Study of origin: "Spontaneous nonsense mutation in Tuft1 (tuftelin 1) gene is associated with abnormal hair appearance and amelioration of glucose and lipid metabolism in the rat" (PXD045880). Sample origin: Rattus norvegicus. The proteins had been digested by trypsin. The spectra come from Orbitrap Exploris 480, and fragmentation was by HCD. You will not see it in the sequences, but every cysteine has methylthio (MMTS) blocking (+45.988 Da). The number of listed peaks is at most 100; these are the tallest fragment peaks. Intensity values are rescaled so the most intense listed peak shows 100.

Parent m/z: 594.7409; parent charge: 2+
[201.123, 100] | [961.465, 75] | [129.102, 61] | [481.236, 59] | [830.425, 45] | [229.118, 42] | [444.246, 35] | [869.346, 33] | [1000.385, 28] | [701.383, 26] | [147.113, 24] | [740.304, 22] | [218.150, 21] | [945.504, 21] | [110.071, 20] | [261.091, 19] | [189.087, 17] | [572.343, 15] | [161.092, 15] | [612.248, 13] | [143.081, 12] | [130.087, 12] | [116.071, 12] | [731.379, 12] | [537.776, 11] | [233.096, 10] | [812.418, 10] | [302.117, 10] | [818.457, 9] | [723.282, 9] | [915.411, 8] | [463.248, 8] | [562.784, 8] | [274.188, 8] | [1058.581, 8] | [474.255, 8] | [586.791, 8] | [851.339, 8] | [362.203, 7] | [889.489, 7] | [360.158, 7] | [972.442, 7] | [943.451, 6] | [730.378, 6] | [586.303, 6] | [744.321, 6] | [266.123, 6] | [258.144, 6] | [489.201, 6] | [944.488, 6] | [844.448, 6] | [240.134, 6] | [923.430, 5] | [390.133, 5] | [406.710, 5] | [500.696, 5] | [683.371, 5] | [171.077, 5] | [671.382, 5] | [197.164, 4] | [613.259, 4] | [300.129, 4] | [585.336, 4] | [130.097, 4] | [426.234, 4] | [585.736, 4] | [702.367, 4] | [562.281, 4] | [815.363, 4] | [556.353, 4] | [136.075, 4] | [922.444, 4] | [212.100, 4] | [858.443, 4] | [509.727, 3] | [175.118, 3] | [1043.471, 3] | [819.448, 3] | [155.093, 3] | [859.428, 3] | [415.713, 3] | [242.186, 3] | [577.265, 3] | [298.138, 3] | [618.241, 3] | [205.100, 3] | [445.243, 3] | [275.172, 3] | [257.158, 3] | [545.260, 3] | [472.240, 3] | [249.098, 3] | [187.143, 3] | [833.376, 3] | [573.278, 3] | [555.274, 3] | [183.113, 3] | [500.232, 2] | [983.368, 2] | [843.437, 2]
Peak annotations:
147.113  y1 +K
275.172  y2 +Q
362.203  y3 +S
463.248  y4 +T
612.248  y5 +C
740.304  y6 +Q
869.346  y7 +E
1000.385  y8 +M
500.696  y8 2+
189.087  b2 +ST
129.102  y1-H2O
130.087  y1-NH3
257.158  y2-H2O
258.144  y2-NH3
445.243  y4-H2O
723.282  y6-NH3
851.339  y7-H2O
983.368  y8-NH3
171.077  b2-H2O
302.117  b3-H2O
161.092  a2
585.736  precursor-H2O 2+
Call: STMEQCTSQK [99%]
Mods: only the fixed ones; Formula: C44H77N13O19S3; Calculated monoisotopic mass: 1187.4621 Da; Matched intensity: 27%; Bond coverage: 8 of 9; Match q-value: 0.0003; Neutral mass: 1187.467 Da
Probable co-eluting peptide: DIMEEKPEAK, 2+, precursor 595.29. Ions: y2 218.150, b2 229.118, b3 360.158, y4 444.246, b4 489.201, y5 572.343, b5 618.241, y6 701.383, y7 830.425, y8 961.465, b9 1043.471